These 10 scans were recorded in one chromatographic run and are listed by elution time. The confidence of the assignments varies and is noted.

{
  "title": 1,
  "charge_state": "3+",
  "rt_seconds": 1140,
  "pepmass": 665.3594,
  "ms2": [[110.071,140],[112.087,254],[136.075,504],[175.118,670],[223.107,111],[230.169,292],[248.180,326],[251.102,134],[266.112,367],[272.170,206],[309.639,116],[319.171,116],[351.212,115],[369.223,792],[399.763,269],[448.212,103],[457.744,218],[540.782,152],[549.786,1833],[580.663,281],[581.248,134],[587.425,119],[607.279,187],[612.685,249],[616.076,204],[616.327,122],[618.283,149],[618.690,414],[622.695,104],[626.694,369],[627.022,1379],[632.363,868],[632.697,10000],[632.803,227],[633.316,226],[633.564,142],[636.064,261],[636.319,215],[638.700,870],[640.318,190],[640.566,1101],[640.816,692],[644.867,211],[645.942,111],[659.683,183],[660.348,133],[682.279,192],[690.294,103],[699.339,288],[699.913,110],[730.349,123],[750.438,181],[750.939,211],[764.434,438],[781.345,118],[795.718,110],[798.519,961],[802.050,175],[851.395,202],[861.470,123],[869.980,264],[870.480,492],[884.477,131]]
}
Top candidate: (tmt)-K(tmt)AAS(ph)PSPYREPPR
Match confidence: firm
Elemental formula: C80[13C]8H143N22[15N]2O26P | Protein match: Cyclin-dependent kinase 12 (cdk12, F1R6Y1) | Location: 295-307 | Measured neutral mass: 1993.056 Da
Matched peaks: {"precursor-H3PO4+++": 632.697, "y9++": 549.786, "b4-H3PO4": 798.519, "y3": 369.223, "y1": 175.118, "immonium Y": 136.075, "b10-H3PO4++": 764.434, "whole tag": 230.169, "b4-H3PO4++": 399.763, "immonium R-NH3": 112.087, "y7++": 457.744, "y2": 272.170, "precursor-NH3+++": 659.683, "y9-H2O++": 540.782, "int PSPYRE": 730.349, "b1": 587.425, "y5-NH3++": 319.171, "y3-H2O": 351.212, "b9-H3PO4++": 699.913}

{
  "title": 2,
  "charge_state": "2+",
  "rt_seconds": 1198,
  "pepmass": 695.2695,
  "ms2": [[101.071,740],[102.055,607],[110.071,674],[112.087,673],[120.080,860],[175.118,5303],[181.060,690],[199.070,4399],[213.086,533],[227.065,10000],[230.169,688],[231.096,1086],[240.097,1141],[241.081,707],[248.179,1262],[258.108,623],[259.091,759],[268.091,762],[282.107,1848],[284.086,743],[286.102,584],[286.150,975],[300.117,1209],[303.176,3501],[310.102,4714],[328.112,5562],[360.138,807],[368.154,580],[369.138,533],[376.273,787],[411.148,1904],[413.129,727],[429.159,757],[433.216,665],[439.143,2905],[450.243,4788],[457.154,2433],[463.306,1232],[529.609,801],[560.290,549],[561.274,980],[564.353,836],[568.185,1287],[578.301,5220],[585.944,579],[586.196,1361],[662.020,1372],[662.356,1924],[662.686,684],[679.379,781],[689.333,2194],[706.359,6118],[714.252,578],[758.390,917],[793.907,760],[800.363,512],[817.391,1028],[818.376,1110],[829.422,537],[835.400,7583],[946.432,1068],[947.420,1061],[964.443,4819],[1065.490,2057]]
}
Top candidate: (ac)-S(ph)DTEEQQFQR
Match confidence: firm
Elemental formula: C53H81N16O26P | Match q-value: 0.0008 | Protein match: Transformer-2 protein homolog alpha (tra2a, Q7T2A0) | Location: 2-11 | Measured neutral mass: 1388.524 Da
Matched peaks: {"b2-H3PO4": 227.065, "y6": 835.400, "y5": 706.359, "b3-H3PO4": 328.112, "y1": 175.118, "y4": 578.301, "y7": 964.443, "y3": 450.243, "y2": 303.176, "b4-H3PO4": 457.154, "y5-NH3": 689.333, "y8": 1065.490, "b5-H3PO4": 586.196, "int EQ-H2O": 240.097, "y6-NH3": 818.376, "int TE": 231.096, "y7-H2O": 946.432, "y7-NH3": 947.420, "y6-H2O": 817.391, "y4-NH3": 561.274, "y2-NH3": 286.150, "immonium F": 120.080, "int TEE": 360.138, "int EE": 259.091, "immonium Q": 101.071, "int EE-H2O": 241.081, "immonium R-NH3": 112.087, "y3-NH3": 433.216, "int EQ": 258.108, "immonium E": 102.055, "b6-H3PO4": 714.252, "y4-H2O": 560.290, "int TE-H2O": 213.086}

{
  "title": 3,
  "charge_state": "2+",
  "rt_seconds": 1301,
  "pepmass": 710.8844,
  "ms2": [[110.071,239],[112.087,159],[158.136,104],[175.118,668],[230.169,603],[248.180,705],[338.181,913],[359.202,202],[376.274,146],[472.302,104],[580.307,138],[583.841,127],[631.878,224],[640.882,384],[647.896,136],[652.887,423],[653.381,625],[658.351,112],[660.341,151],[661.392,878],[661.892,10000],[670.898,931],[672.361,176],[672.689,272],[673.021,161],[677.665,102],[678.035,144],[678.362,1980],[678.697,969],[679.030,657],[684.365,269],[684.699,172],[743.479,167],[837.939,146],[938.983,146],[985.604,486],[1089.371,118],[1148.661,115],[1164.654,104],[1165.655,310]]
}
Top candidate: (tmt)-S(ph)K(tmt)SLEYR
Match confidence: tentative
Next best: (tmt)-SK(tmt)S(ph)LEYR (tentative)
The site of the modification is ambiguous.
Protein match: Aldehyde dehydrogenase family 3 member A2b isoform X1 (aldh3a2b, A0AC58I8M7) | Location: 20-26 | Measured neutral mass: 1419.754 Da
Matched peaks (top candidate): {"precursor-H3PO4++": 661.892, "y2": 338.181, "y1": 175.118, "whole tag": 230.169, "b5-H3PO4": 985.604, "b3-H3PO4": 743.479, "immonium R-NH3": 112.087, "y4": 580.307, "b6-H3PO4": 1148.661}

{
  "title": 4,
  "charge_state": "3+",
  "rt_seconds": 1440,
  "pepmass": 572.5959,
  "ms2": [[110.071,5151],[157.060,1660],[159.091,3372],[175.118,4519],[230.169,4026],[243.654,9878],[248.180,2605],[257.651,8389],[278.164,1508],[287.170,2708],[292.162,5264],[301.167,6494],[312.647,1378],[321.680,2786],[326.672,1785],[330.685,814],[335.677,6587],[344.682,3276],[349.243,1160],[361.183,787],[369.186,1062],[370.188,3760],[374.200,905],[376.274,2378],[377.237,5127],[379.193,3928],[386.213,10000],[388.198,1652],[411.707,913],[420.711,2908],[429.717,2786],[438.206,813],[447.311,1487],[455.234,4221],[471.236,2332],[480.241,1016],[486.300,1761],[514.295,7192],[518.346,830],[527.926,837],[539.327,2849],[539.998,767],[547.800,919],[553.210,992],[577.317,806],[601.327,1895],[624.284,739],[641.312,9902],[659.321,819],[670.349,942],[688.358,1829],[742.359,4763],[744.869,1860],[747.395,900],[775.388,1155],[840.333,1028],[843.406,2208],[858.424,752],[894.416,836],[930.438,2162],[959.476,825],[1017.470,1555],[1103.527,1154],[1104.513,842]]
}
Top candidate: (tmt)-FHSSSTTWS(ph)PNR
Match confidence: firm
Elemental formula: C69[13C]4H108N20[15N]O25P | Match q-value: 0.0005 | Protein match: Protein SCAF11 isoform X1 (scaf11, A0AC58J8U3) | Location: 760-771 | Measured neutral mass: 1714.766 Da
Matched peaks: {"y3": 386.213, "y5-H3PO4": 641.312, "b2++": 257.651, "b2": 514.295, "b4-H2O++": 335.677, "b3++": 301.167, "b3-H2O++": 292.162, "immonium H": 110.071, "b1": 377.237, "y6-H3PO4": 742.359, "y1": 175.118, "y4-H3PO4": 455.234, "whole tag": 230.169, "b5-H2O++": 379.193, "immonium W": 159.091, "b4++": 344.682, "b6-H2O++": 429.717, "y7-H3PO4": 843.406, "y8-H3PO4": 930.438, "b3": 601.327, "b4": 688.358, "a2": 486.300, "b5++": 388.198, "y9-H3PO4": 1017.470, "a1": 349.243, "b5": 775.388, "y3-NH3": 369.186, "y6": 840.333, "b7-H2O++": 480.241, "y4": 553.210, "b4-H2O": 670.349, "a5": 747.395, "b7-H2O": 959.476, "b6-H2O": 858.424}

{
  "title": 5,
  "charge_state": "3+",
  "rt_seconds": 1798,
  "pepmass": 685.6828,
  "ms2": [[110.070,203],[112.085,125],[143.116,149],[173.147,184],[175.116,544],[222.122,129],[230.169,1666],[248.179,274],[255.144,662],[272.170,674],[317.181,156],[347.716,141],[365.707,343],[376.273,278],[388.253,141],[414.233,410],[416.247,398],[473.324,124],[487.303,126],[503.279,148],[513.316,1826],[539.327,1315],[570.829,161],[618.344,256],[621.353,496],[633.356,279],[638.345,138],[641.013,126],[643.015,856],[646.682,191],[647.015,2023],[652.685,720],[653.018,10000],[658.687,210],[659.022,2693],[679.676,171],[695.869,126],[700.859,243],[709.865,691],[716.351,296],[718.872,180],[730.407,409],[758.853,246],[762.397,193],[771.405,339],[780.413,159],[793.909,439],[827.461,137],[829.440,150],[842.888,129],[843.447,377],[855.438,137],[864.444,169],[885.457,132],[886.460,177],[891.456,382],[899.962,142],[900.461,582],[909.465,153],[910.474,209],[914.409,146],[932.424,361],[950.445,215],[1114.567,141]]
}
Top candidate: (tmt)-WSGSS(ph)TDK(tmt)EPAVPR
Match confidence: tentative
Next best: (tmt)-WSGS(ph)STDK(tmt)EPAVPR (speculative)
The site of the modification is ambiguous.
Protein match: Protein phosphatase 1 regulatory subunit 12C isoform X1 (ppp1r12c, A0A8M2BDL9) | Location: 16-29 | Measured neutral mass: 2054.027 Da
Matched peaks (top candidate): {"precursor-H3PO4+++": 653.018, "y7++": 513.316, "whole tag": 230.169, "y5": 539.327, "b9-H3PO4++": 709.865, "y2": 272.170, "y2-NH3": 255.144, "y1": 175.116, "y9++": 621.353, "b11-H3PO4++": 793.909, "b1": 416.247, "b12-H3PO4++": 843.447, "b7-H3PO4": 932.424, "y13-H3PO4++": 771.405, "b5-H3PO4": 716.351, "b9++": 758.853, "precursor-H2O+++": 679.676, "y8++": 570.829, "b2": 503.279, "a1": 388.253, "int K(tmt)E": 487.303, "immonium R-NH3": 112.085}

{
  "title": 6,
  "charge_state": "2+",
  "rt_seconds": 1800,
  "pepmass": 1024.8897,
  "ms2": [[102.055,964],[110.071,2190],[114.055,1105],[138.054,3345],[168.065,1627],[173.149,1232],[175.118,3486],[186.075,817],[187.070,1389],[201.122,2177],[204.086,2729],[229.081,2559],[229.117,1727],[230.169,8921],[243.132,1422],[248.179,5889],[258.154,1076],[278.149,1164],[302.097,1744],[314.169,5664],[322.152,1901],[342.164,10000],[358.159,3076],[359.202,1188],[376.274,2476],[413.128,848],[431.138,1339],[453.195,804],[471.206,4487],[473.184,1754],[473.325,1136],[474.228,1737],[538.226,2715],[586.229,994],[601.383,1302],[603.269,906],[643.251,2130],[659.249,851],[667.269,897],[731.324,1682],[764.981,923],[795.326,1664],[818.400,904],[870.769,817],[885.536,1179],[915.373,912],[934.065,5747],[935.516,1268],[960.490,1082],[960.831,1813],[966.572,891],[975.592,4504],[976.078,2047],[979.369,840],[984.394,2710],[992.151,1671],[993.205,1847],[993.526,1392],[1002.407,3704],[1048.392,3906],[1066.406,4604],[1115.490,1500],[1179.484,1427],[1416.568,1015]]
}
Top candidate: (ac)-ADLEDGEISS(ph)DQESEM(ox)R
Match confidence: good
Next best: (ac)-ADLEDGEIS(ph)SDQESEM(ox)R (speculative)
The site of the modification is ambiguous.
Elemental formula: C76H122N21O41PS | Protein match: Phosphorylated adapter RNA export protein (phax, Q68EH5) | Location: 2-18 | Measured neutral mass: 2047.765 Da
Matched peaks (top candidate): {"b3": 342.164, "a3": 314.169, "y9-H3PO4": 1066.406, "b4": 471.206, "y1": 175.118, "int DLE": 358.159, "y4": 538.226, "b2": 229.081, "b6": 643.251, "y2": 322.152, "int DLED": 473.184, "int EDG": 302.097, "y4-CH4SO": 474.228, "y6-CH4SO": 731.324, "y6": 795.326, "y10-H3PO4": 1179.484, "int EDGE": 431.138, "b1": 114.055, "y2-CH4SO": 258.154, "b5": 586.229, "immonium E": 102.055, "y5-CH4SO": 603.269, "y5": 667.269, "y8-H3PO4": 979.369, "b4-H2O": 453.195}

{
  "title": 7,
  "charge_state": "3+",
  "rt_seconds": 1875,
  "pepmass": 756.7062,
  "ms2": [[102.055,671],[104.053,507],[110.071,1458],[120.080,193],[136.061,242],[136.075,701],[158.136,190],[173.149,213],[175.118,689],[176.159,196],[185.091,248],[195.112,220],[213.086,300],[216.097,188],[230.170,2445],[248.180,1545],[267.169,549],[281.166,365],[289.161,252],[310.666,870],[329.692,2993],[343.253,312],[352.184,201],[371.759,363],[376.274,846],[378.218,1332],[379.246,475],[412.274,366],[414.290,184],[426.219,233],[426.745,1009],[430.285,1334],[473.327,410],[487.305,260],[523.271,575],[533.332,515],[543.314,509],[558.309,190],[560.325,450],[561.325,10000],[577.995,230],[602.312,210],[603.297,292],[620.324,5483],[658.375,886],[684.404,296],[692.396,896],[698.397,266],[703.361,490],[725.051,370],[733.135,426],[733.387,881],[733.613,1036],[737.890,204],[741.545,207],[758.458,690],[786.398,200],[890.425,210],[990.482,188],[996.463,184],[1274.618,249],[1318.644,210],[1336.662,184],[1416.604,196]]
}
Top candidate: (tmt)-LSMPPPPTTTNTT(ph)PPHNR
Match confidence: firm
Elemental formula: C92[13C]4H156N26[15N]O32PS | Protein match: Ral GTPase-activating protein subunit beta (ralgapb, A0A8M9Q110) | Location: 415-432 | Measured neutral mass: 2267.097 Da
Matched peaks: {"b3": 561.325, "y5": 620.324, "whole tag": 230.170, "immonium H": 110.071, "b2": 430.285, "b4": 658.375, "y5++": 310.666, "y1": 175.118, "y4": 523.271, "a3": 533.332, "b3-H2O": 543.314, "immonium M": 104.053, "y6-H3PO4": 703.361, "b2-H2O": 412.274, "b1": 343.253, "y5-NH3": 603.297, "y2": 289.161, "y3": 426.219, "int PP": 195.112, "y12-H3PO4": 1318.644, "y6-H3PO4++": 352.184, "int TN": 216.097, "b16++": 990.482}

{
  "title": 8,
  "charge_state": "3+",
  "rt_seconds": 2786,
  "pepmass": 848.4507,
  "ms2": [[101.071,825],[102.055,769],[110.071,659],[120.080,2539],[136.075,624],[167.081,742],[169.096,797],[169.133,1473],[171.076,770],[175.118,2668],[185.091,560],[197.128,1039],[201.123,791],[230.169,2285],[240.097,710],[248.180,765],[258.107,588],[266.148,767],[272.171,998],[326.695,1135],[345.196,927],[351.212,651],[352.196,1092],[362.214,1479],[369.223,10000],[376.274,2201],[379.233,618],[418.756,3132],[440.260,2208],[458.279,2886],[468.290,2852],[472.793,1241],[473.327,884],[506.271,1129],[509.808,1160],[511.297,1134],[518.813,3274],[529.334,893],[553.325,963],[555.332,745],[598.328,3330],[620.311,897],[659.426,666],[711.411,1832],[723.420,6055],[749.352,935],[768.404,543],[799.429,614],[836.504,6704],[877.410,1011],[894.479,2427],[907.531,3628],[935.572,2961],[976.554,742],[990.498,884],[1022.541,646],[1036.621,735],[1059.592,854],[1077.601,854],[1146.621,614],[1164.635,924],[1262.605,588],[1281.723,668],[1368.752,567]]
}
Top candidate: (tmt)-DLPPALVTSSASTS(ph)PVLSAAPPR
Match confidence: firm
Elemental formula: C106[13C]4H185N27[15N]O38P | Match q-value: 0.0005 | Protein match: Sal-like protein 1 (sall1a, F1QI36) | Location: 1095-1117 | Measured neutral mass: 2542.330 Da
Matched peaks: {"y3": 369.223, "b6": 836.504, "b5": 723.420, "y9": 907.531, "y6": 598.328, "b7": 935.572, "b2": 458.279, "y1": 175.118, "whole tag": 230.169, "y4": 440.260, "y7": 711.411, "int PV-CO": 169.133, "y5": 511.297, "y3-NH3": 352.196, "int PV": 197.128, "y2": 272.171, "b1": 345.196, "y12-H3PO4": 1164.635, "y11-H3PO4": 1077.601, "int PA": 169.096, "int VT": 201.123, "int PPA": 266.148, "b3": 555.332, "y10-H3PO4": 976.554, "b8": 1036.621, "b11": 1281.723, "y3-H2O": 351.212, "int LPPA": 379.233, "y12": 1262.605, "b12": 1368.752}

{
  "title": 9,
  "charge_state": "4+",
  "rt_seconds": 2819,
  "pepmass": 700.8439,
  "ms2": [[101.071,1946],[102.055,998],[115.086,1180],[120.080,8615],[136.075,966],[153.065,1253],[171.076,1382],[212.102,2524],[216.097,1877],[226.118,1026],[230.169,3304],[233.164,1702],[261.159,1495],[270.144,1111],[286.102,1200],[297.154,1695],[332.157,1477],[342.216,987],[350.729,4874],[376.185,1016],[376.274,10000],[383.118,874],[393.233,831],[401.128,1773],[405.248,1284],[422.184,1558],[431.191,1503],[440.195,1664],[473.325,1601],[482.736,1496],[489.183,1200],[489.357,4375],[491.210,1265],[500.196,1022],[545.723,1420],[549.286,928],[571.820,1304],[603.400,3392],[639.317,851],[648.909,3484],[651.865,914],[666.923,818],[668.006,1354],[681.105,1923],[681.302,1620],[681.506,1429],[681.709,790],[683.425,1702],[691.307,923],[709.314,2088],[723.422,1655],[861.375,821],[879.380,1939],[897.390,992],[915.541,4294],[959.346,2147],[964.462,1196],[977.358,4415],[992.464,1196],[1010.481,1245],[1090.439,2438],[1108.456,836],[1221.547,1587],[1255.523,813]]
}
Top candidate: (tmt)-YSS(ph)C(cam)STIFIDDSTVSQPNLK(tmt)
Match confidence: speculative
Next best: (tmt)-YSS(ph)C(cam)STIFLDDSTVSQPNLK(tmt) (speculative); (tmt)-YS(ph)SC(cam)STIFIDDSTVSQPNLK(tmt) (speculative)
Measured neutral mass: 2799.346 Da
Matched peaks (top candidate): {"y1": 376.274, "immonium F": 120.080, "y4++": 350.729, "b6-H2O": 977.358, "y2": 489.357, "y6": 915.541, "y3": 603.400, "whole tag": 230.169, "int PN": 212.102, "b7-H2O": 1090.439, "b4-H3PO4": 709.314, "immonium Q": 101.071, "int SQ": 216.097, "int IF-CO": 233.164, "y4-NH3": 683.425, "int IF": 261.159, "int FIDD": 491.210, "b7-H3PO4": 1010.481, "int QP": 226.118, "int FID": 376.185, "b6-H3PO4": 897.390, "y4-NH3++": 342.216, "immonium Y": 136.075, "b3-H3PO4": 549.286, "b7": 1108.456, "b1": 393.233, "b8": 1255.523}

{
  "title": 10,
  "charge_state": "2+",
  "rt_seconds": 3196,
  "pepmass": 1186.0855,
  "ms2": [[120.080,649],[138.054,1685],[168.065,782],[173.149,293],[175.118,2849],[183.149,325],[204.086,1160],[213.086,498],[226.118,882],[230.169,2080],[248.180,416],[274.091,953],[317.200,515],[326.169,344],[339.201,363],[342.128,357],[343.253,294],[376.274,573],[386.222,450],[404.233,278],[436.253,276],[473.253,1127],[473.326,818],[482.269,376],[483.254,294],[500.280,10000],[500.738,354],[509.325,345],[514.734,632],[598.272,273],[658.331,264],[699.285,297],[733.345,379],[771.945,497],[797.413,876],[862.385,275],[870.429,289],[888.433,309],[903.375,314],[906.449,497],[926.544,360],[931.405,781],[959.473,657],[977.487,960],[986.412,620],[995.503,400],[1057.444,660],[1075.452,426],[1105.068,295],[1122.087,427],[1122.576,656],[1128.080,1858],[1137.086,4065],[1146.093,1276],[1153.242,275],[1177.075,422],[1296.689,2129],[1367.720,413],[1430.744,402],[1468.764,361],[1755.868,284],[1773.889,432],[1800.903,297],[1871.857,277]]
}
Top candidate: (tmt)-SSS(ph)GAGFTAPPLQFVDPLDR
Match confidence: good
Next best: (tmt)-SS(ph)SGAGFTAPPLQFVDPLDR (speculative)
The site of the modification is ambiguous.
Elemental formula: C100[13C]4H161N25[15N]O35P | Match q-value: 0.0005 | Protein match: Myosin light chain kinase, smooth muscle isoform X1 (mylk5, F1QPV1) | Location: 206-225 | Measured neutral mass: 2370.156 Da
Matched peaks (top candidate): {"y4": 500.280, "precursor-H3PO4++": 1137.086, "y1": 175.118, "y11": 1296.689, "whole tag": 230.169, "b3-H3PO4": 473.253, "b9-H3PO4": 977.487, "b9-H2O": 1057.444, "immonium F": 120.080, "b8-H2O": 986.412, "b1": 317.200, "int DP": 213.086, "b8-H3PO4": 906.449, "b2-H2O": 386.222, "b16-H3PO4": 1773.889, "b9": 1075.452, "precursor-H2O++": 1177.075, "y12": 1367.720, "y4-H2O": 482.269, "int PLQ": 339.201, "y13": 1468.764, "int DPL": 326.169, "b7": 903.375, "y17": 1800.903, "b5": 699.285, "y4-NH3": 483.254, "b2": 404.233, "b16": 1871.857, "int PPLQ": 436.253, "y5-NH3": 598.272, "b6-H3PO4": 658.331}

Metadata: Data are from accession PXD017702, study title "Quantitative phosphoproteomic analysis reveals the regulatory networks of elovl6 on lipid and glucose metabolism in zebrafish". Biological source: Danio rerio. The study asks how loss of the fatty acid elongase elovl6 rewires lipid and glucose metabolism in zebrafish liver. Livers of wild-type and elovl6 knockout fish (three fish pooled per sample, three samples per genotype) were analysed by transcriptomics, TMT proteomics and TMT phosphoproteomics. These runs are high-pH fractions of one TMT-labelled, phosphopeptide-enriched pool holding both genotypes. Proteolytic enzyme: trypsin. Which instrument and fragmentation? Q Exactive Plus and HCD.